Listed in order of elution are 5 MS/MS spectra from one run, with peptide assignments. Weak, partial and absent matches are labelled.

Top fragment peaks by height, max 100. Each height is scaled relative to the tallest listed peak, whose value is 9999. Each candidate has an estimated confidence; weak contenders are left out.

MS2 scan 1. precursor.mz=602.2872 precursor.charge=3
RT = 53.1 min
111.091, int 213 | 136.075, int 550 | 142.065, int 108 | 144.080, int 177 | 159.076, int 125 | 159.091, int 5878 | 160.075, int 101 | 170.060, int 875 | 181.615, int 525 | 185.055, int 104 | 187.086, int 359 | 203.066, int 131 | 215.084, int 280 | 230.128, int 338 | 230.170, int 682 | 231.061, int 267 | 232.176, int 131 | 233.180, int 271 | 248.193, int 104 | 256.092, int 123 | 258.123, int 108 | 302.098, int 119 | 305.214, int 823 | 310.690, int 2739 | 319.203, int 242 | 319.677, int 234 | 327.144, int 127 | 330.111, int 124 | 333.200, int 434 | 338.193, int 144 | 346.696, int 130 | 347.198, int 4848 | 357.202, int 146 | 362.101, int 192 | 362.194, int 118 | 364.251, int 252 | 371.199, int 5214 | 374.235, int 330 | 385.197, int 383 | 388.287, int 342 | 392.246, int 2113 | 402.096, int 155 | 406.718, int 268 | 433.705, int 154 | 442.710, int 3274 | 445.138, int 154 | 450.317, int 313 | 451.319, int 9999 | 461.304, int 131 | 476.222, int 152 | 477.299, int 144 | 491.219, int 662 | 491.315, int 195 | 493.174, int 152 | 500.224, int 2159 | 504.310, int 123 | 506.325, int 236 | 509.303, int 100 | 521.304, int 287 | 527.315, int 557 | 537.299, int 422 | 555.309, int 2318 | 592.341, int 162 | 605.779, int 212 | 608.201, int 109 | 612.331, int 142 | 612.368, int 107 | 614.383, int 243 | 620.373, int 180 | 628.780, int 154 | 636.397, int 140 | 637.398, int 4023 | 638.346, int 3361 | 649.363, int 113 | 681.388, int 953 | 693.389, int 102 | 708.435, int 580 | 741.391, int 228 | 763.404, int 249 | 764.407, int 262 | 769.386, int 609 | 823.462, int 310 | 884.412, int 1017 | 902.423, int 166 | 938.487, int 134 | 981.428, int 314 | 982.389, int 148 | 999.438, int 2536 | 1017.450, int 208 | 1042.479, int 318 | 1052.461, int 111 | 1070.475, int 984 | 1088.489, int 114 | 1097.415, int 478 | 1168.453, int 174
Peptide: (+304.21)-SYT(+79.97)MDDAWK(+304.21)
Assignment confidence: confident, 99%
Alternatives: none
Formula: C65[13C]14H120N13[15N]4O26PS; Calculated mass: 1803.8400 Da; Cleavages seen: 7 of 8
Ion assignments: y1 451.319, y2 637.398, y2++ 319.203, y3 708.435, y4 823.462, y5 938.487, b1 392.246, b2 555.309, b5 982.389, b6 1097.415, b7 1168.453, y2-NH3 620.373, y2-NH3++ 310.690, b2-H2O 537.299, b3-H3PO4 638.346, b4-H3PO4 769.386, b5-H3PO4 884.412, b6-H3PO4 999.438, b7-H3PO4 1070.475, a1 364.251, a2 527.315, int DD-CO 203.066, int AW-CO 230.128, int DD 231.061, int AW 258.123, int DDA 302.098, int MDD 362.101, imm(Y) 136.075, imm(W) 159.091, cleaved tag 305.214

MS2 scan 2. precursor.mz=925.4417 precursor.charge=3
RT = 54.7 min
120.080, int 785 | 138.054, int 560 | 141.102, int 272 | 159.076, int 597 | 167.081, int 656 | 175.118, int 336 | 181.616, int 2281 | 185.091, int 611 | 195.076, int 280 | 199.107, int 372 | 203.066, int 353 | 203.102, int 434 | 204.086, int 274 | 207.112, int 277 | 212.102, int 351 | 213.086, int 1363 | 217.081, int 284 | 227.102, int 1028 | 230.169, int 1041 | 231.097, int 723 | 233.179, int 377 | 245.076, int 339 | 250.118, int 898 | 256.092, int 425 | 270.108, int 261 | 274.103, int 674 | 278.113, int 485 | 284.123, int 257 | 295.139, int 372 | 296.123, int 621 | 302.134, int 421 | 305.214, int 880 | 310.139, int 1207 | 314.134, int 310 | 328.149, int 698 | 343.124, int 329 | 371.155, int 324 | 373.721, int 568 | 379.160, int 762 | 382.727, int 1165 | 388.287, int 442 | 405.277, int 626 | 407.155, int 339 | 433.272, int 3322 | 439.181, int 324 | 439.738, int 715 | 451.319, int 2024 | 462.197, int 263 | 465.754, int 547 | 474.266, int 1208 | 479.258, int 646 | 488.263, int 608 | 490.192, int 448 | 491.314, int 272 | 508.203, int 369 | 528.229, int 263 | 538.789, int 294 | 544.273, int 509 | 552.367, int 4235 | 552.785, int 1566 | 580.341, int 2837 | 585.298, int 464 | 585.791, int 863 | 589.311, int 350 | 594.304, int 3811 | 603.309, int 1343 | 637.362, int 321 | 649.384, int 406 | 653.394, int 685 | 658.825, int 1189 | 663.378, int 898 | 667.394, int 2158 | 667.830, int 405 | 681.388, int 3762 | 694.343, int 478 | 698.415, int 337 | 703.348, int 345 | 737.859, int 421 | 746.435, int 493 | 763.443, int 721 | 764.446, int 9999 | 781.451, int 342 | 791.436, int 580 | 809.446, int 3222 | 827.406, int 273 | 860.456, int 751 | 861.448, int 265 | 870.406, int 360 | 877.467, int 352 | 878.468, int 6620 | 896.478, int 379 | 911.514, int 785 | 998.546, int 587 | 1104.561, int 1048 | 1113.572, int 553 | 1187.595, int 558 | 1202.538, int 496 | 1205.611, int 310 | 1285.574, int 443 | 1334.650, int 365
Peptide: (+304.21)-QFTQS(+79.97)PETEASADSFPDTK(+304.21)
Assignment confidence: confident, 99%
Alternatives: none
Formula: C105[13C]14H183N24[15N]4O45P; Calculated mass: 2773.2981 Da; Cleavages seen: 12 of 18
Ion assignments: y1 451.319, y2 552.367, y3 667.394, y4 764.446, y4++ 382.727, y5 911.514, y6 998.546, y7 1113.572, b1 433.272, b2 580.341, b3 681.388, b4 809.446, b7 1202.538, y3-H2O 649.384, y4-H2O 746.435, y4-H2O++ 373.721, b3-H2O 663.378, b4-H2O 791.436, b5-H3PO4 878.468, b7-H3PO4 1104.561, b8-H3PO4 1205.611, b8-H2O 1285.574, b9-H3PO4 1334.650, a1 405.277, a3 653.394, a4 781.451, int AS 159.076, int PD-CO 185.091, int PE-CO 199.107, int DS 203.066, int ET-CO 203.102, int PD 213.086, int DT 217.081, int PE 227.102, int ET 231.097, int SAD-H2O 256.092, int SAD 274.103, int TEA-H2O 284.123, int PDT-H2O 296.123, int TEA 302.134, int PET-H2O 310.139, int PDT 314.134, int PET 328.149, int PETEA 528.229, imm(F) 120.080, cleaved tag 305.214

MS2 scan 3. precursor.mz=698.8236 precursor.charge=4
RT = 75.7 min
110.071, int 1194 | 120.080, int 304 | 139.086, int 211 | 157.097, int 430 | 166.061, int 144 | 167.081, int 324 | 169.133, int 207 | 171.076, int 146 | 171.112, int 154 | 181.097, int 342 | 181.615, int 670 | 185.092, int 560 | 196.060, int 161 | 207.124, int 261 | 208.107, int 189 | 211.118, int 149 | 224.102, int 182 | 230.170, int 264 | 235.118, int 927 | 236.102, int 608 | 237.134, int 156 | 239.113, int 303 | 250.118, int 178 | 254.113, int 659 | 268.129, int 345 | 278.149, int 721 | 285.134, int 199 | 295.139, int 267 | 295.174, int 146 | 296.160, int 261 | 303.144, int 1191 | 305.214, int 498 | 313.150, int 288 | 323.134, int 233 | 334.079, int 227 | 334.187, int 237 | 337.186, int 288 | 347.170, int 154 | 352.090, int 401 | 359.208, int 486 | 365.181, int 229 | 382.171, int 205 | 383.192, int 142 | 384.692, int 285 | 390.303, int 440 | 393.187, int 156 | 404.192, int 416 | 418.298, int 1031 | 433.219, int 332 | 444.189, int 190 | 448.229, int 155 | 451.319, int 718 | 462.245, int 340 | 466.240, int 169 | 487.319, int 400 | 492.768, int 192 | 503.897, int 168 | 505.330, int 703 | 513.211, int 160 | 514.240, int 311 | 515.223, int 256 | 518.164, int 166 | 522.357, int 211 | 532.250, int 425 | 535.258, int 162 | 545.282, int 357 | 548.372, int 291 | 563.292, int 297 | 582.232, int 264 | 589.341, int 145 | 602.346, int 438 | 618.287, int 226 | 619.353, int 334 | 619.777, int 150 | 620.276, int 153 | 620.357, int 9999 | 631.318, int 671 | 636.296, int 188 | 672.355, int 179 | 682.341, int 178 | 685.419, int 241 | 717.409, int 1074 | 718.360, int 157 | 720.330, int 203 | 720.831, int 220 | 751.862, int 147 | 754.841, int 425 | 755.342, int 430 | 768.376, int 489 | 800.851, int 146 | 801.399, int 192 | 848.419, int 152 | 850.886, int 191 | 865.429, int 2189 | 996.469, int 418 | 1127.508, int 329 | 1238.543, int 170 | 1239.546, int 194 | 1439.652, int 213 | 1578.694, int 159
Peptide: (+304.21)-LSDPPTSPSS(+79.97)PSQMMPHVQTHF
Assignment confidence: possible, 50%
Alternatives: (+304.21)-LSDPPTS(+79.97)PSSPSQMMPHVQTHF (possible, 40%); (+304.21)-LSDPPT(+79.97)SPSSPSQMMPHVQTHF (unlikely, 5%)
The doubt is over which residue is modified.
Ion assignments for the first candidate: y2 303.144, y3 404.192, y4 532.250, y5 631.318, y6 768.376, y6++ 384.692, y7 865.429, y7++ 433.219, y8 996.469, y9 1127.508, y12 1439.652, y12++ 720.330, b1 418.298, b2 505.330, b3 620.357, b4 717.409, y2-H2O 285.134, y4-H2O 514.240, y4-NH3 515.223, y10-NH3 1238.543, y10-NH3++ 619.777, y13-H3PO4++ 754.841, b2-H2O 487.319, b3-H2O 602.346, a1 390.303, int SP-CO 157.097, int SP-H2O 167.081, int SP 185.092, int PH-CO 207.124, int TH-CO 211.118, int PH 235.118, int HV 237.134, int TH 239.113, int PPT-H2O 278.149, int PSQ-H2O 295.139, int PPT 296.160, int PSQ 313.150, int PSS(+79.97)-H2O 334.079, int PHV 334.187, int PSS(+79.97) 352.090, int PPTS 383.192, int PSQM 444.189, int PHVQ 462.245, int HVQT 466.240, int PHVQT 563.292, imm(H) 110.071, imm(F) 120.080, cleaved tag 305.214, y10-NH3++ M+1 620.276, y12++ M+1 720.831, y13-H3PO4++ M+1 755.342, y10-NH3 M+1 1239.546

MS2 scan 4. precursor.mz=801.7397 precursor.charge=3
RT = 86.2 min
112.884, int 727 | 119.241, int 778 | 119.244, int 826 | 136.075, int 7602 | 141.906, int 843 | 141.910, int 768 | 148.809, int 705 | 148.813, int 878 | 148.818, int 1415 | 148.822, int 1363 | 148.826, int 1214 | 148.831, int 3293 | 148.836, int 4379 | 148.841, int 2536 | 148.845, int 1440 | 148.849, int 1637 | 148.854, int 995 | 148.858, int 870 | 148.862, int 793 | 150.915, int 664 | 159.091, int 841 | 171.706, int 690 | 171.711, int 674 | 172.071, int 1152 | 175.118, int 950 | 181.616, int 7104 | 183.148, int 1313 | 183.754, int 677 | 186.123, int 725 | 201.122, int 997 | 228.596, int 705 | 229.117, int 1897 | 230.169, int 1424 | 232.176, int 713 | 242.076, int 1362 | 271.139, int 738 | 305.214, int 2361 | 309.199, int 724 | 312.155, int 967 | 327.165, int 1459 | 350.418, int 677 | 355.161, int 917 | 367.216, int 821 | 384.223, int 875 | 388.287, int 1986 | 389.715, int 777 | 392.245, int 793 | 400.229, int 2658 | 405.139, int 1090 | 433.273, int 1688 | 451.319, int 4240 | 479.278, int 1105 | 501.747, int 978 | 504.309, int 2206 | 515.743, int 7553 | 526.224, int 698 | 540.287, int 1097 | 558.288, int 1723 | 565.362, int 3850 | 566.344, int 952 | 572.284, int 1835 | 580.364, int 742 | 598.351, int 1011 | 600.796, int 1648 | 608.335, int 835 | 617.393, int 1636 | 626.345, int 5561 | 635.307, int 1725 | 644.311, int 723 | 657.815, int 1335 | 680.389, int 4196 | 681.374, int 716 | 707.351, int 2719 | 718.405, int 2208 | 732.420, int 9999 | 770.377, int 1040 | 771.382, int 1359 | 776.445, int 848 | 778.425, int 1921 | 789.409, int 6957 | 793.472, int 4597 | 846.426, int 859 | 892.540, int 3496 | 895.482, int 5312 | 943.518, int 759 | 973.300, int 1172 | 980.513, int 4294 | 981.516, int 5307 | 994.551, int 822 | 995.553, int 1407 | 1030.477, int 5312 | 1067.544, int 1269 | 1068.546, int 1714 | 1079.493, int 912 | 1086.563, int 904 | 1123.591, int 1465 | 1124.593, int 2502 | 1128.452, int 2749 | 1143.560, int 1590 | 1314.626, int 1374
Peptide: (+304.21)-SSFYGS(+79.97)DIGNVVLDNK(+304.21)
Assignment confidence: confident, 99%
Alternatives: none
Formula: C91[13C]14H166N21[15N]4O36P; Calculated mass: 2402.2016 Da; Cleavages seen: 11 of 15
Ion assignments: y1 451.319, y2 565.362, y3 680.389, y4 793.472, y5 892.540, b1 392.245, b2 479.278, b3 626.345, b4 789.409, b5 846.426, b7 1128.452, y4-NH3 776.445, b3-H2O 608.335, b7-H3PO4 1030.477, b8-H3PO4 1143.560, b10-H3PO4 1314.626, a3 598.351, int GNV 271.139, int IGNV 384.223, imm(Y) 136.075, cleaved tag 305.214

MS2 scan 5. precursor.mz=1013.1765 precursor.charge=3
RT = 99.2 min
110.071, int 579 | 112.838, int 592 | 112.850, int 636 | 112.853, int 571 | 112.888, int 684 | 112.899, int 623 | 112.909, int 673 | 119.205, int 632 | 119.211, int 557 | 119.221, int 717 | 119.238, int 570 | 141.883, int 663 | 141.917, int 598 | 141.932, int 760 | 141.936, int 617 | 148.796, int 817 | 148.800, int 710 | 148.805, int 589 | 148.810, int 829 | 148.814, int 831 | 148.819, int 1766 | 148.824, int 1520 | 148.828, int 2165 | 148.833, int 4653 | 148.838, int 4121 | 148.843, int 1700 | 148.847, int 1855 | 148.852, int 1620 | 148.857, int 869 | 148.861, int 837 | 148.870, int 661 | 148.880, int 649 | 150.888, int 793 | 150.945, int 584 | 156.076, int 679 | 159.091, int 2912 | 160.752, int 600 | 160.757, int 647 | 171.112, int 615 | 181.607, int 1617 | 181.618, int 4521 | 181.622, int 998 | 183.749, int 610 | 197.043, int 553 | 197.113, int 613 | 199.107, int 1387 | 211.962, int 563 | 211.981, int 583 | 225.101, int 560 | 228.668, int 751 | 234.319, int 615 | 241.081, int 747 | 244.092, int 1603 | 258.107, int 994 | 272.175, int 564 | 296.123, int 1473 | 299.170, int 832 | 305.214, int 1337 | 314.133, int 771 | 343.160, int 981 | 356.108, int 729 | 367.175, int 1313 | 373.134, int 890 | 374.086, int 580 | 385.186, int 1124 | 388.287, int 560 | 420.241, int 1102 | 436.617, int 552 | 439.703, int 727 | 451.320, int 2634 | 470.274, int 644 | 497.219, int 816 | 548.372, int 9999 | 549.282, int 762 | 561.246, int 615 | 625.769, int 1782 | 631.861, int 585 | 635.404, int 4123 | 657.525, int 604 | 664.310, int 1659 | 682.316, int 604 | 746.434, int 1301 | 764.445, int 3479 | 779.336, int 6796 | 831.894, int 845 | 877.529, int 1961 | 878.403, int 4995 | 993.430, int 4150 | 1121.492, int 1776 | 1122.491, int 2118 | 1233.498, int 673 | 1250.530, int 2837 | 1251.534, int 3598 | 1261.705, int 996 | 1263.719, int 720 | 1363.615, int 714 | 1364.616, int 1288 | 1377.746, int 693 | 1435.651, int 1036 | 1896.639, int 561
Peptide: (+304.21)-DEDDVDQELANIDPTWIESPK(+304.21)
Assignment confidence: confident, 99%
Alternatives: none
Formula: C120[13C]14H207N27[15N]4O48; Calculated mass: 3036.5061 Da; Cleavages seen: 15 of 20
Ion assignments: y1 451.320, y2 548.372, y3 635.404, y4 764.445, y5 877.529, y8 1261.705, b1 420.241, b2 549.282, b3 664.310, b4 779.336, b5 878.403, b6 993.430, b7 1121.492, b8 1250.530, b9 1363.615, y4-H2O 746.434, b8-NH3 1233.498, int DPT-H2O 296.123, int LAN 299.170, int DPT 314.133, int VDQ 343.160, int PTW-H2O 367.175, int DQE 373.134, int PTW 385.186, imm(W) 159.091, cleaved tag 305.214, b7 M+1 1122.491, b8 M+1 1251.534

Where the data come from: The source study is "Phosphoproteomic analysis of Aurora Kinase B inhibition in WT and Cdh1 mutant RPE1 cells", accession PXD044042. In terms of species, the sample is from Homo sapiens. Conditions of this sample: strain: RPE1; material: cells; tmt mix: wild type and Cdh1 mutant, barasertib and untreated. Proteolytic enzyme: trypsin. Fragment spectra were generated by HCD and measured on Orbitrap Eclipse.